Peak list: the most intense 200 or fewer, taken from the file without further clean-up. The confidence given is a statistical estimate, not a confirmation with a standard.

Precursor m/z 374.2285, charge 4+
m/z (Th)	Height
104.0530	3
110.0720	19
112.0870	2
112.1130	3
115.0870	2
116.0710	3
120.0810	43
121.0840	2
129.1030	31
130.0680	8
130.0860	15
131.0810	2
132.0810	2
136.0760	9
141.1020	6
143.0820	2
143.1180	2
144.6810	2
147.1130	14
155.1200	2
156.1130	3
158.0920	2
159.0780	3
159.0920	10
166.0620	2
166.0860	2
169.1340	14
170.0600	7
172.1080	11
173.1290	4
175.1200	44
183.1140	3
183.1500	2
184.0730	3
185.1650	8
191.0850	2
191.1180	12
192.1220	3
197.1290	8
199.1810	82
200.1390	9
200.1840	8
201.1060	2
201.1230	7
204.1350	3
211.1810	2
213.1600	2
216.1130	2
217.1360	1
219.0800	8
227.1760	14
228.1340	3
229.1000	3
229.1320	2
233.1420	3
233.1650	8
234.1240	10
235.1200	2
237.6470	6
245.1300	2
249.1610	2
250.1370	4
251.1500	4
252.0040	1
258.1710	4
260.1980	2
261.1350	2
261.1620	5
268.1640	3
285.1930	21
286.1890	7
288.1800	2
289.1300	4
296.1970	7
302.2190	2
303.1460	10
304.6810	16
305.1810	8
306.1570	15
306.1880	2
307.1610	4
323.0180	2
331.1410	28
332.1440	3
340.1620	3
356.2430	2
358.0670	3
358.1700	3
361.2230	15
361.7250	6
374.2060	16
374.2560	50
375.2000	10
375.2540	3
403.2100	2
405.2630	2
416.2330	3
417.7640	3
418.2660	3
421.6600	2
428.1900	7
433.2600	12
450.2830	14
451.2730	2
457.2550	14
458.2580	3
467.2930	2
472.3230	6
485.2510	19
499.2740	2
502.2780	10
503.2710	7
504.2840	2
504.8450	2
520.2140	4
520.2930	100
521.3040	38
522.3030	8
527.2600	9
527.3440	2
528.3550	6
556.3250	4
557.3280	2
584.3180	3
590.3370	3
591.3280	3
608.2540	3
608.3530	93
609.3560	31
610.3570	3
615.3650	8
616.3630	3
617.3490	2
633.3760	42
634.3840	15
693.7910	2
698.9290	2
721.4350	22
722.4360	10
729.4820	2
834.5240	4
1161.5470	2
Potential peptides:
- NIHPVVIISAFKR - 0.99
Modified residues: none
Calculated mass: 1492.8878 Da
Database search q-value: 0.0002
Source protein: T-complex protein 1 subunit gamma (NCU01843, F5HG81)
Position in protein: 115-127
Observed mass: 1492.885 Da
Residues the ladder does not order: N1-I2, H3-V5, F11-K12
Assigned peaks: 175.1200 [y1+] | 450.2830 [y3+] | 261.1620 [y4++] | 608.3530 [y5+] | 304.6810 [y5++] | 721.4350 [y6+] | 361.2230 [y6++] | 834.5240 [y7+] | 417.7640 [y7++] | 467.2930 [y8++] | 228.1340 [b2+] | 158.0920 [y1-NH3+] | 286.1890 [y2-NH3+] | 433.2600 [y3-NH3+] | 217.1360 [y3-NH3++] | 504.2840 [y4-NH3+] | 590.3370 [y5-H2O+] | 591.3280 [y5-NH3+] | 200.1390 [a2+] | 296.1970 [PVV internal] | 110.0720 [imm. H] | 112.0870 [imm. R-NH3] | 120.0810 [imm. F] | 121.0840 [imm. F isotope] | 305.1810 [y5++ isotope] | 361.7250 [y6++ isotope] | 418.2660 [y7++ isotope] | 609.3560 [y5+ isotope] | 610.3570 [y5+ 2nd isotope] | 722.4360 [y6+ isotope]

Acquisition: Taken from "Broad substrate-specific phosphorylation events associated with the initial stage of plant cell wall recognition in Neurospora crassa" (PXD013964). The sample material stems from Neurospora crassa. Digested with trypsin. These spectra were measured on Q Exactive.